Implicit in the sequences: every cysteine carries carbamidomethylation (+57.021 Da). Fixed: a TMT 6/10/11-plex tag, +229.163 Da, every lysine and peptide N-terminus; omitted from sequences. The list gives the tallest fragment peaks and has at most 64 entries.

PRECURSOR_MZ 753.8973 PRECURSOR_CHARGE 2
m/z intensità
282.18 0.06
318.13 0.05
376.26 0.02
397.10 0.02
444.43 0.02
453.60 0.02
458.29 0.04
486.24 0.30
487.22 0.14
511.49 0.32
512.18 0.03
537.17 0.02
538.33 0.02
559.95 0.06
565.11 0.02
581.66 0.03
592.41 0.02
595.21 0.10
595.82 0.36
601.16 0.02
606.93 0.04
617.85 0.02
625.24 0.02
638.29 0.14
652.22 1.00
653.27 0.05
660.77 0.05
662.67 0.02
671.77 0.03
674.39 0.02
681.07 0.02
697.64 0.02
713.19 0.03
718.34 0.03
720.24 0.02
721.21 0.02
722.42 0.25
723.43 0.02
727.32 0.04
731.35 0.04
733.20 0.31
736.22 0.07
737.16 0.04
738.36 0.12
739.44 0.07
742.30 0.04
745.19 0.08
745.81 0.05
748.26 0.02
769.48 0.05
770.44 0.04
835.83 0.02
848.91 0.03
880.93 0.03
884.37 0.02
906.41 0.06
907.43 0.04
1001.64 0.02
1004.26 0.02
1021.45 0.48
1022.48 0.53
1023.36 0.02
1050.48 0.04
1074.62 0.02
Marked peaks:
* 318.13 = y2 +LW
* 486.24 = y4 +PA
* 601.16 = y5 +D
* 769.48 = y7 +PA
* 738.36 = b5
* 906.41 = b7 +PA
* 1021.45 = b8 +D
* 511.49 = b8^2+
* 739.44 = b5 M+1
Best candidate: AVHSNPADPALW (confidence 99%)
PTMs: only the fixed ones; Molecular formula: C66[13C]4H104N17[15N]O19; Monoisotopic mass: 1505.7830 Da; Intensity explained: 26%; Bonds covered: 4 of 11; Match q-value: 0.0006; Source protein: SKI3 subunit of superkiller complex (Skic3, D3ZL50); Location: 1184-1195; Organism: Rattus norvegicus; Order taken from the database: A1-N5, P6-A7, P9-A10, L11-W12

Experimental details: Taxon: Rattus norvegicus. Sample details: strain: Han Wistar (RjHan:WI); time: 12 weeks on diet; diet: CDAA and CSAA animals mixed in one TMT plex. Digest: trypsin. The instrument was Orbitrap Fusion Lumos, and the fragmentation method was CID. Fragment masses are of low resolution, good to about 0.5 m/z.